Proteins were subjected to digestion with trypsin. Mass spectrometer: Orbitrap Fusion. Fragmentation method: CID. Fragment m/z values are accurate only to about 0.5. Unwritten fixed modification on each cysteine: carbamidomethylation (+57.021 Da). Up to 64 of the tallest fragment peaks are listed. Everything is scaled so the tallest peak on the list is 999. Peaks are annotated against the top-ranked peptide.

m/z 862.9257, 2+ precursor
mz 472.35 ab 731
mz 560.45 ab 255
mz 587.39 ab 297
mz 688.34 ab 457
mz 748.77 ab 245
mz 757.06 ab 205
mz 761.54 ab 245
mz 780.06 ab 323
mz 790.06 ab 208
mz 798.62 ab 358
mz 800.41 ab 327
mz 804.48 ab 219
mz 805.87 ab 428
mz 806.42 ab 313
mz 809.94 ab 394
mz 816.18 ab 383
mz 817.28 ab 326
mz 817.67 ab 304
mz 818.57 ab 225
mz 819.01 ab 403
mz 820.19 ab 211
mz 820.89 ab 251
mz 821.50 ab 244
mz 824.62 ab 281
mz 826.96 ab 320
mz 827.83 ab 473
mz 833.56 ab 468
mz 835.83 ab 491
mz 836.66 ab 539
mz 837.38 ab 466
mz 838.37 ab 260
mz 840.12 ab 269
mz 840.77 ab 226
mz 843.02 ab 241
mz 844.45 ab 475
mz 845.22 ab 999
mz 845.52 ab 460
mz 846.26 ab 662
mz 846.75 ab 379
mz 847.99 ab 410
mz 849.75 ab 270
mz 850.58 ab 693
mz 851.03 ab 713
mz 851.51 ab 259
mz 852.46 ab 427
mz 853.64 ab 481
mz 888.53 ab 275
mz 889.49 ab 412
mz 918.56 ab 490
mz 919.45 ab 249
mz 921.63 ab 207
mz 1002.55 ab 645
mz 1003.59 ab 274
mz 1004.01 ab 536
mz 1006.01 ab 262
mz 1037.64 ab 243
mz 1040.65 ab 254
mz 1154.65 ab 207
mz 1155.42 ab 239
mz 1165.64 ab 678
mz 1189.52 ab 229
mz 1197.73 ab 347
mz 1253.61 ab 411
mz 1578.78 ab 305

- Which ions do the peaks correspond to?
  {"y4": 472.35, "b5": 560.45, "y5": 587.39, "y6": 688.34, "b7": 837.38, "b7 13C": 838.37, "y8": 888.53, "y9": 1002.55, "y9 13C": 1003.59, "b9": 1037.64, "y10": 1165.64, "b11": 1253.61, "b14": 1578.78}

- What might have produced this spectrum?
  GFLELYNAETDPEVK [99%]

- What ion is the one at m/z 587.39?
  m/z 587.39 is y5: the last 5 residues (DPEVK), charge 1+.

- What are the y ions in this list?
  y4, y5, y6, y8, y9 and y10.

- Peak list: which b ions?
  b5, b7, b9, b11 and b14.

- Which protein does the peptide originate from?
  Emb1703 (AXX17_At3g56080, A0A178VIL5), residues 867 to 881 (other genes whose proteins hold it: 7).